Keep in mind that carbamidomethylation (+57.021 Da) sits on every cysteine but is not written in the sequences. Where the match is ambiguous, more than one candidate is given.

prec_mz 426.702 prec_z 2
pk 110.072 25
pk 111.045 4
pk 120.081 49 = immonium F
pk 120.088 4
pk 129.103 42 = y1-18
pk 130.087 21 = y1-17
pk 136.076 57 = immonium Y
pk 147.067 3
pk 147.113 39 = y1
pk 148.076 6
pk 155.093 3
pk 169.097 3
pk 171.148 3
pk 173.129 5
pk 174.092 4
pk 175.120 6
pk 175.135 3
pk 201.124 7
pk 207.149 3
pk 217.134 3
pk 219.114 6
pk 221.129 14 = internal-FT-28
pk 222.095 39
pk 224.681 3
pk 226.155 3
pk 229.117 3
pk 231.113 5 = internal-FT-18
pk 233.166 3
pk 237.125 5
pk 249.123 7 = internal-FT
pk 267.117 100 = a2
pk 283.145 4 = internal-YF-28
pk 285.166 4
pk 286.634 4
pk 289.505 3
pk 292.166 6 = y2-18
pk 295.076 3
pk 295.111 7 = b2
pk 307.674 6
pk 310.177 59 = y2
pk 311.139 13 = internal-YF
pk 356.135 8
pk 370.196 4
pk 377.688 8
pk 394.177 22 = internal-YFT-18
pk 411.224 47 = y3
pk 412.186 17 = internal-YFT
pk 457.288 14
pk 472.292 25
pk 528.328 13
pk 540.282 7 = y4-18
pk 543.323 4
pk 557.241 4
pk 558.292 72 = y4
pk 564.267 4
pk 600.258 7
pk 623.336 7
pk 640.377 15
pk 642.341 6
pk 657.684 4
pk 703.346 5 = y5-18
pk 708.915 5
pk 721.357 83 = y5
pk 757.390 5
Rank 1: MYFTYK
ID confidence: 99%
Molecular formula: C42H57N7O10S
Protein's organism: Homo sapiens
Precursor neutral mass: 851.389 Da

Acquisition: Species: Homo sapiens. Precursor fragmentation: HCD.